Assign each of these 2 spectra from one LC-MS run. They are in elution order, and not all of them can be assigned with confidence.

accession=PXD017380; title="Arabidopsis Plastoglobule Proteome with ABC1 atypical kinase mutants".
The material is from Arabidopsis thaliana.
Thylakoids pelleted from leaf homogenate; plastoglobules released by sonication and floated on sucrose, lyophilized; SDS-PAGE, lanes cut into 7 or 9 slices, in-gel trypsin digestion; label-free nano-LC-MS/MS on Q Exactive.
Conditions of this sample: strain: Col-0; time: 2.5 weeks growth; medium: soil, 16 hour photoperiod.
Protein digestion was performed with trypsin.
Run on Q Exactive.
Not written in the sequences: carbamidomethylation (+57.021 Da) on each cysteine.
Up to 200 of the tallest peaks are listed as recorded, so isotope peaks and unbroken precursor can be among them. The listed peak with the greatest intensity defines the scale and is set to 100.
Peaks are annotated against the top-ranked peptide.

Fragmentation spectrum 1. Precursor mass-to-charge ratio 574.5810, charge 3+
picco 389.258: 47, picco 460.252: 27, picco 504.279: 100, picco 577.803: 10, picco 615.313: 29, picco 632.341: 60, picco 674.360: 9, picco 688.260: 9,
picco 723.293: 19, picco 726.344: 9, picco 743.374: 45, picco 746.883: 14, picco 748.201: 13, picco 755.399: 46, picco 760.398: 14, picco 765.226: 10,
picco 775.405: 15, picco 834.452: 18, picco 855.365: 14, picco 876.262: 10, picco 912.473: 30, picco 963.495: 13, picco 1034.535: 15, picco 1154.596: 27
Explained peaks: no ion series assigned
Putative IDs: not identified

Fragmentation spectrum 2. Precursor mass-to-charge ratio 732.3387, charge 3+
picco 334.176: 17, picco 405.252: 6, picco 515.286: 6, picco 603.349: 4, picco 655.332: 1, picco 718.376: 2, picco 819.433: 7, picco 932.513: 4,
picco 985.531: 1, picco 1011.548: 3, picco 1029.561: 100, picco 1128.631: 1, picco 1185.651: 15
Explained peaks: no ion series assigned
Putative IDs: no confident match
Part of the spectrum fits: VLTMERLYGVPLTDLDSIR/3 at m/z 731.07, with y5 603.349, y6 718.376, y9 1029.561, y10 1128.631, y11 1185.651